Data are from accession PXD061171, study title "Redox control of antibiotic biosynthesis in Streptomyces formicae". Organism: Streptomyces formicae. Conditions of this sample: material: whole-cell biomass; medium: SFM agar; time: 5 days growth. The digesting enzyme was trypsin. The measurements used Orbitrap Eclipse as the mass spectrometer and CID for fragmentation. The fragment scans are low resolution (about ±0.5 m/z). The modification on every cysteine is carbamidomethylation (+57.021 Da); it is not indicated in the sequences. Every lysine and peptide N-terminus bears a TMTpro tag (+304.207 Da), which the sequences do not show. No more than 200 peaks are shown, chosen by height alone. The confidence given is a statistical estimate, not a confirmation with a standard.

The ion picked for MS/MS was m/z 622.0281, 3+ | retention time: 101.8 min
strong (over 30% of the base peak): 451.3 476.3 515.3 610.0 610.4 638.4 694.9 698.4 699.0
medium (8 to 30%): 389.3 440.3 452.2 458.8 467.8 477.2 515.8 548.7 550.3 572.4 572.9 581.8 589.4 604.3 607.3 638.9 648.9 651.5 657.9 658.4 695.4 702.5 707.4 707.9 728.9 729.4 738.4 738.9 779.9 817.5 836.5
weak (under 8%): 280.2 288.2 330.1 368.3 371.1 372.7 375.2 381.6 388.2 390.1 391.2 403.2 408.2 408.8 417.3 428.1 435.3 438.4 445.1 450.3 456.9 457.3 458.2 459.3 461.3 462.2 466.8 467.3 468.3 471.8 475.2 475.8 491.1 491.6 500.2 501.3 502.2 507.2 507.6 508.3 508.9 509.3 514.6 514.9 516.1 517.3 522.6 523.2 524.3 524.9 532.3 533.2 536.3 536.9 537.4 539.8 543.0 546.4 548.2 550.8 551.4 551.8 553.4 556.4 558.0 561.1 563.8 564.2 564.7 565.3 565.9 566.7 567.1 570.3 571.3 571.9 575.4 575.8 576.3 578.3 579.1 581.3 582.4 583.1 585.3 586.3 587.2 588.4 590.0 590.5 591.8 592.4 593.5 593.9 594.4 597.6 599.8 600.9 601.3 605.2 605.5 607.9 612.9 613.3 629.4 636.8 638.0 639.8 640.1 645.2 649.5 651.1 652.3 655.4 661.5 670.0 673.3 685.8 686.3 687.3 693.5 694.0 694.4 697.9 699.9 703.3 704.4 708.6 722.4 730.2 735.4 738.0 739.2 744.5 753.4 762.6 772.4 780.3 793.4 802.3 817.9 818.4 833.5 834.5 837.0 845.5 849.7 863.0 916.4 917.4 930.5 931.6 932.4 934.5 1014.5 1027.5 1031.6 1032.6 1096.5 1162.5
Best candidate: AGIDTATLDLLSTLR
Estimated confidence: high
Other candidates: n/a
Mods: only the fixed ones
Calculated monoisotopic mass: 1863.0638 Da
Precursor error: -0.7 ppm
Bond coverage: 10 of 14
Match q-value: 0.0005
Neutral mass: 1863.062 Da
Residues the ladder does not order: A1-I3, T5-A6, L14-R15
Peak identities:
694.9,b11^2
476.3,y4
638.4,b10^2
515.3,b8-18^2
738.4,b12^2
389.3,y3
589.4,y5
581.8,b9^2
817.5,y7
572.9,b9-18^2
458.8,b7-18^2
467.8,b7^2
572.4,y5-17
836.5,b14-18^2
477.2,y4+i
779.9,b13-18^2
702.5,y6
833.5,b6
288.2,y2
390.1,y3+i
546.4,b3
1031.6,y9
661.5,b4
934.5,b7
930.5,y8
834.5,b6+i
1032.6,y9+i
703.3,y6+i